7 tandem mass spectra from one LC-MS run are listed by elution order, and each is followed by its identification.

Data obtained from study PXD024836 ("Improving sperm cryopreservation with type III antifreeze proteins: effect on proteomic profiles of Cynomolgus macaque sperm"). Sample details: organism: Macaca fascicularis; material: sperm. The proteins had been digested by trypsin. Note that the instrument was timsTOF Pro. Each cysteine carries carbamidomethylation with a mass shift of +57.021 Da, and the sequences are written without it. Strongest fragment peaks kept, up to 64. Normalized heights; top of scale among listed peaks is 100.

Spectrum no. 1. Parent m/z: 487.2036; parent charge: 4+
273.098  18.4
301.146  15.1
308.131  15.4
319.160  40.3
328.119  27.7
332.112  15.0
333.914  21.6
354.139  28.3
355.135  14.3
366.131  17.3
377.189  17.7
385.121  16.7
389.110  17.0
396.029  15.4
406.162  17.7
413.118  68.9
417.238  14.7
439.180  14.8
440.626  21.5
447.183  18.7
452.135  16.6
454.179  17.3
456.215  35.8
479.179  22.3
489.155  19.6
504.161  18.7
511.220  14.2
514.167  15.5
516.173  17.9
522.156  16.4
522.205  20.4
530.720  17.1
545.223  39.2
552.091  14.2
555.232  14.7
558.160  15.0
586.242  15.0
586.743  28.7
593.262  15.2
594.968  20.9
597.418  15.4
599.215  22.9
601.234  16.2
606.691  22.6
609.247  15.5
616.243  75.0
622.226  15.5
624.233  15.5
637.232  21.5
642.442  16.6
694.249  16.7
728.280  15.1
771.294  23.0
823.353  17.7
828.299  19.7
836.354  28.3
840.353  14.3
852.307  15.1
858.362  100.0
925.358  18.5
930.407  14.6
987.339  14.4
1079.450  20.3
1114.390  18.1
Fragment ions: 319.160 is y3; 456.215 is y4; 616.243 is y5; 858.362 is y7; 511.220 is y8++; 354.139 is b3; 514.167 is b4; 925.358 is b8; 609.247 is b10++; 301.146 is y3-H2O; 599.215 is y5-NH3; 840.353 is y7-H2O; 530.720 is y9-H2O++; 454.179 is b8-H2O++; 413.118 is internal CHD; 447.183 is internal PEGY; 555.232 is internal HECK
Sequence: SHECKPEGYEICHDGK
Posterior probability: 0.99

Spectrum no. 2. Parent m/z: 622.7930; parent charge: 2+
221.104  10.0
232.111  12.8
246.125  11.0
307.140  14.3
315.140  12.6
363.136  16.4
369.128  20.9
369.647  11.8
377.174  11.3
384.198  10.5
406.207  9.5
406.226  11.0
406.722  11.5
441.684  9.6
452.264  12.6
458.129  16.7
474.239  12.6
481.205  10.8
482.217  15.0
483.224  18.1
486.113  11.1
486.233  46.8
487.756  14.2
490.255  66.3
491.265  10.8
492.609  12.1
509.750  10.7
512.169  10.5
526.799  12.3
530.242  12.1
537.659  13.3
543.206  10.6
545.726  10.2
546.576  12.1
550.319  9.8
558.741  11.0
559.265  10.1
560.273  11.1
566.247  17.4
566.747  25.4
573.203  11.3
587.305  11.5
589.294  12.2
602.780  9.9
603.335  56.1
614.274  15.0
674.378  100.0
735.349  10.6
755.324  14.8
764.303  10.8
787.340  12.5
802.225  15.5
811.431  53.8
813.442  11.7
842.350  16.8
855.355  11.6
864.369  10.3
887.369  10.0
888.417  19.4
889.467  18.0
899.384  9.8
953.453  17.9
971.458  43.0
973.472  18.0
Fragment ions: 490.255 is y4; 603.335 is y5; 674.378 is y6; 811.431 is y7; 971.458 is y8; 486.233 is y8++; 566.247 is y9++; 755.324 is b6; 842.350 is b7; 953.453 is y8-H2O; 246.125 is a2; 614.274 is prec-NH3++; 369.128 is internal CHA
Sequence: LCCHAISLDR
Posterior probability: 0.99

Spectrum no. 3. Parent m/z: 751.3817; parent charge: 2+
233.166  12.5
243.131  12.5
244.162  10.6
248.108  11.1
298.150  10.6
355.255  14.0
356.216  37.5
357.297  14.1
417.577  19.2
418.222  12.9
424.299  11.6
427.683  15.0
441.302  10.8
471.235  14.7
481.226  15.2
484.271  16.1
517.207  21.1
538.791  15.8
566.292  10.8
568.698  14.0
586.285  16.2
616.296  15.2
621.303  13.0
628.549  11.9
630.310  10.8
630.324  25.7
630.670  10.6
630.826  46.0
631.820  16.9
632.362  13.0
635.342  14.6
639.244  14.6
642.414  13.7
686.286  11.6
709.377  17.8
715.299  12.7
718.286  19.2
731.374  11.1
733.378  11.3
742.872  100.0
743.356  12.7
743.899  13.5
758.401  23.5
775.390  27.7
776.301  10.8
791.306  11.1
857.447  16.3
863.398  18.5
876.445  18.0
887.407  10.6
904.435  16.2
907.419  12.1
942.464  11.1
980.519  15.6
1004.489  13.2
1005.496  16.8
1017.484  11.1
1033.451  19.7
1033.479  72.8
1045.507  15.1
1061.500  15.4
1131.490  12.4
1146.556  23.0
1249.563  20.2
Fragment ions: 244.162 is y2; 775.390 is y6; 904.435 is y7; 1033.479 is y8; 1146.556 is y9; 630.324 is y10++; 243.131 is b2; 356.216 is b3; 887.407 is b7; 709.377 is b6-H2O; 621.303 is b10-NH3++; 742.872 is prec-NH3++
Sequence: ELLLEECWGKPK
Posterior probability: 0.99

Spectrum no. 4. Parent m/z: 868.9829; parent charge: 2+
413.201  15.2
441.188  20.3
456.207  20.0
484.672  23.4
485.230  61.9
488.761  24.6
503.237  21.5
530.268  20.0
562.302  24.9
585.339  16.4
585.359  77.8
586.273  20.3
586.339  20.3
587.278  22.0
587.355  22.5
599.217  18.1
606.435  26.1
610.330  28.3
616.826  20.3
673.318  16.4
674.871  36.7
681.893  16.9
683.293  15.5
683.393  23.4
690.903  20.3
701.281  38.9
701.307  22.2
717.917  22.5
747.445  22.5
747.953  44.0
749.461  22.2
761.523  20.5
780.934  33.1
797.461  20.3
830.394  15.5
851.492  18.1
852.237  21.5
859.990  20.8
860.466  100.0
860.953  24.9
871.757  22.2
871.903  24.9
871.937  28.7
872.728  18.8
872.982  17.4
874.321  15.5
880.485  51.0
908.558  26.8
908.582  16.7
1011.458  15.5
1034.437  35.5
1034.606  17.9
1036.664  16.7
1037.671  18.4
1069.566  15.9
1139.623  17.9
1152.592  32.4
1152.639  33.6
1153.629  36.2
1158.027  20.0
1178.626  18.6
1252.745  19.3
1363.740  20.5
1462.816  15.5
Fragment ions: 585.359 is y5; 908.582 is y8; 1036.664 is y9; 1252.745 is y11; 690.903 is y12++; 747.445 is y13++; 485.230 is b4; 586.273 is b5; 701.307 is b6; 1152.639 is b10; 681.893 is b12++; 683.293 is b6-H2O; 616.826 is b11-NH3++; 859.990 is prec-H2O++; 860.466 is prec-NH3++; 1037.671 is y9 isotope
Sequence: NELQTDKPIIPLVEK
Posterior probability: 0.99

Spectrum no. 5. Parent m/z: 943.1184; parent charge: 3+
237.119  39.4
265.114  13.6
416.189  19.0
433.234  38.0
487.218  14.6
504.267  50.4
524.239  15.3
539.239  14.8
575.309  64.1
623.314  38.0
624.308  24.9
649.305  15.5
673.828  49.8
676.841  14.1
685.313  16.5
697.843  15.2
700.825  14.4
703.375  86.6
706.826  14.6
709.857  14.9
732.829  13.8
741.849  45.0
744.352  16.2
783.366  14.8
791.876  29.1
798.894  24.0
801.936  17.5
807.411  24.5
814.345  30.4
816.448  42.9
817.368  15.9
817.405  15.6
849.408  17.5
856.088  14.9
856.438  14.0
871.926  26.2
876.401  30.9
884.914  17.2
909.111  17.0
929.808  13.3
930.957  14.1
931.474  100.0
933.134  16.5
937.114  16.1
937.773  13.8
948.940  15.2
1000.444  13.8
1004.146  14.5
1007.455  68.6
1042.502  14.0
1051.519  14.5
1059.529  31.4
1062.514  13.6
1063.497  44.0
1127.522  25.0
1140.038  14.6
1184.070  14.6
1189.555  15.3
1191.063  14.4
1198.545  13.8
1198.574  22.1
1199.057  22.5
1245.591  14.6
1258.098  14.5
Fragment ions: 433.234 is y4; 504.267 is y5; 575.309 is y6; 703.375 is y7; 816.448 is y8; 931.474 is y9; 1059.529 is y10; 1245.591 is y11; 623.314 is y11++; 673.828 is y12++; 807.411 is y15++; 871.926 is y16++; 265.114 is b2; 814.345 is b6; 791.876 is b14++; 884.914 is b15++; 948.940 is b16++; 1042.502 is y10-NH3; 700.825 is y13-NH3++; 798.894 is y15-NH3++; 1189.555 is b21-NH3++; 237.119 is a2; 937.114 is prec-H2O+++; 416.189 is internal TWQ; 649.305 is internal PEWHV
Sequence: TYPEWHVATEPVATWQDIQAAGTQK
Posterior probability: 0.99

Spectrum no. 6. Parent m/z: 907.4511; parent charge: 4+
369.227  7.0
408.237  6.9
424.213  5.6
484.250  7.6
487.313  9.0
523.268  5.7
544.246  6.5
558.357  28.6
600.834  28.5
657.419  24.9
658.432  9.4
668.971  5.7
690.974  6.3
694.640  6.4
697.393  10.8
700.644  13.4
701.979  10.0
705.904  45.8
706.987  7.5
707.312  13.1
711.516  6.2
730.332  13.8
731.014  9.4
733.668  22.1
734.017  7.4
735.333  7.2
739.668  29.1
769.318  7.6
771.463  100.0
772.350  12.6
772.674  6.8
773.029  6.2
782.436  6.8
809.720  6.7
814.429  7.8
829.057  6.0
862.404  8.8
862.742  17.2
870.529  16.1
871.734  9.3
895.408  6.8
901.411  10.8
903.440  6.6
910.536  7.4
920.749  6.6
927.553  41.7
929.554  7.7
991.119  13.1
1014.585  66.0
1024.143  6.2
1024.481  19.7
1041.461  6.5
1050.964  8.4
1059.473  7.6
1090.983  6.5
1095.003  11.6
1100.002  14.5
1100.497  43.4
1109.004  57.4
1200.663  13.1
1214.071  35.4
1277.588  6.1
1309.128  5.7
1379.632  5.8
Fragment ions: 487.313 is y5; 558.357 is y6; 657.419 is y7; 771.463 is y8; 870.529 is y9; 927.553 is y10; 1014.585 is y11; 1200.663 is y12; 600.834 is y12++; 705.904 is y14++; 1059.473 is b20++; 1109.004 is b21++; 739.668 is b21+++; 1214.071 is b23++; 809.720 is b23+++; 871.734 is b24+++; 910.536 is y10-NH3; 697.393 is y14-NH3++; 1100.002 is b21-H2O++; 484.250 is internal PLWS
Sequence: LGVHSTSCHGWIIGEHGDSSVPLWSGVNVAGVALK
Posterior probability: 0.90

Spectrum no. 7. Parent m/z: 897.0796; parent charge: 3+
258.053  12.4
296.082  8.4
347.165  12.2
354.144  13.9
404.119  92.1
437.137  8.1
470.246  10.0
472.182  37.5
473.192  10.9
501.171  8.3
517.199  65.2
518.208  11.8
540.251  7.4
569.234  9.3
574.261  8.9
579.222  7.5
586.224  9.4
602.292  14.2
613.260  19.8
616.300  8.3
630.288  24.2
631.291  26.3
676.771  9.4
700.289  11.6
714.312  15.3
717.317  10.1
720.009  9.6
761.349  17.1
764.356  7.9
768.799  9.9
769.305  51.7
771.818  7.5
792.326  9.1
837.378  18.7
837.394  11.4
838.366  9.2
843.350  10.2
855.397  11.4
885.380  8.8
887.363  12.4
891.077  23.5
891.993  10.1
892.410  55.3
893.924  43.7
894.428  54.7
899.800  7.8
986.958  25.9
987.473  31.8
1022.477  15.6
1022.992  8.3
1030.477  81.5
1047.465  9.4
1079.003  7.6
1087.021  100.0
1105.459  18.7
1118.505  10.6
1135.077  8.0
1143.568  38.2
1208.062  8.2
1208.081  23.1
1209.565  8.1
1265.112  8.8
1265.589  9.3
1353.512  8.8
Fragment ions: 1047.465 is y8; 1118.505 is y9; 616.300 is y10++; 837.394 is y14++; 893.924 is y15++; 986.958 is y16++; 1030.477 is y17++; 1087.021 is y18++; 1143.568 is y19++; 1208.081 is y20++; 1265.112 is y21++; 404.119 is b3; 517.199 is b4; 630.288 is b5; 717.317 is b6; 764.356 is y13-NH3++; 258.053 is b2-NH3; 613.260 is b5-NH3; 700.289 is b6-NH3; 885.380 is b7-H2O; 602.292 is a5; 891.077 is prec-H2O+++; 894.428 is y15++ isotope
Sequence: CNELLSWLEANQLAEKDEFDHK
Posterior probability: 0.99